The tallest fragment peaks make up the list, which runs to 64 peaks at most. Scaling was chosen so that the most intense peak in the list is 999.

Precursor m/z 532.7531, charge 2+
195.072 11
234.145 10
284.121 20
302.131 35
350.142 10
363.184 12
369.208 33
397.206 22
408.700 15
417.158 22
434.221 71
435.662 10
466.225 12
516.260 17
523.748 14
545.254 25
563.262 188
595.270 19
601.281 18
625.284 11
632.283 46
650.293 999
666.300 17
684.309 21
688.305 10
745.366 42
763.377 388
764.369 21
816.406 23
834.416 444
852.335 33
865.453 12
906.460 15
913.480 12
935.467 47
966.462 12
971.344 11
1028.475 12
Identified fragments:
234.145 → y2 +SK
363.184 → y3 +E
434.221 → y4 +A
563.262 → y5 +E
650.293 → y6 +S
763.377 → y7 +L
834.416 → y8 +A
935.467 → y9 +T
302.131 → b3 +ETA
545.254 → y5-H2O
632.283 → y6-H2O
745.366 → y7-H2O
816.406 → y8-H2O
284.121 → b3-H2O
397.206 → b4-H2O
684.309 → b7-H2O
523.748 → precursor-H2O²⁺
417.158 → int SEAE
Rank 1: ETALSEAESK (high, 99%)
Modifications: none | Molecular formula: C43H73N11O20 | Precursor mass error: -11.0 ppm | Backbone bonds with an ion: 8 of 9 | From protein: Uncharacterized protein (PDIGIT_LOCUS7175, A0A9W4UFV2) | Residues: 1139-1148 | Species: Periconia digitata | Order not shown by the fragments: S9-K10

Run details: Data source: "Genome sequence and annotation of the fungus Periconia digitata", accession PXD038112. The sample was sourced from Periconia digitata. Sample details: strain: Y3 (CNCM I-4278); material: mycelium. Proteins were digested with trypsin. What were the spectra measured on? timsTOF Pro.